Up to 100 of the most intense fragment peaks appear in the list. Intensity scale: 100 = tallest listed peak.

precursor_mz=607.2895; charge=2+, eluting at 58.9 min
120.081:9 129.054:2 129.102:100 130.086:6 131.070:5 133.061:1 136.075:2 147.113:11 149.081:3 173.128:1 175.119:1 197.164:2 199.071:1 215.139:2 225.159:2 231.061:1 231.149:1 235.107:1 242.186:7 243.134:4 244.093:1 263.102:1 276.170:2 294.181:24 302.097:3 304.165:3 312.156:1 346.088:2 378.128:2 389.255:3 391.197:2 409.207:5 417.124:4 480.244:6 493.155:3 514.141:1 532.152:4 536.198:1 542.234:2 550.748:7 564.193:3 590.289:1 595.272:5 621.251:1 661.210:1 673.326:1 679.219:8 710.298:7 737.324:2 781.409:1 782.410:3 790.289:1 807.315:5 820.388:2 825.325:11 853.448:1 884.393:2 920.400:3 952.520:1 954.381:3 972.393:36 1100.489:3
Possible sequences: {"LKFDDDADFK": "99%"}
Chemical formula: C55H80N12O19 | Calculated mass: 1212.5663 Da | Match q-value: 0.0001 | Precursor neutral mass: 1212.564 Da | Residues the ladder does not order: none
Matched peaks: 129.102 [y1-H2O], 972.393 [y8], 294.181 [y2], 147.113 [y1], 825.325 [y7], 120.081 [imm F], 550.748 [y9++], 242.186 [b2], 710.298 [y6], 130.086 [y1-NH3], 480.244 [y4], 807.315 [y7-H2O], 409.207 [y3], 595.272 [y5], 417.124 [internal DDDA], 493.155 [internal FDDD], 920.400 [b8], 954.381 [y8-H2O], 389.255 [b3], 302.097 [internal DDA], 1100.489 [y9], 225.159 [b2-NH3], 378.128 [internal FDD], 276.170 [y2-H2O], 542.234 [y9-NH3++], 346.088 [internal DDD], 391.197 [y3-H2O], 263.102 [internal FD], 231.061 [internal DD], 235.107 [internal FD-CO]

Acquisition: Sample: Marchantia polymorpha. The protease used was trypsin. The instrument was Orbitrap Exploris 480, and the fragmentation method was HCD.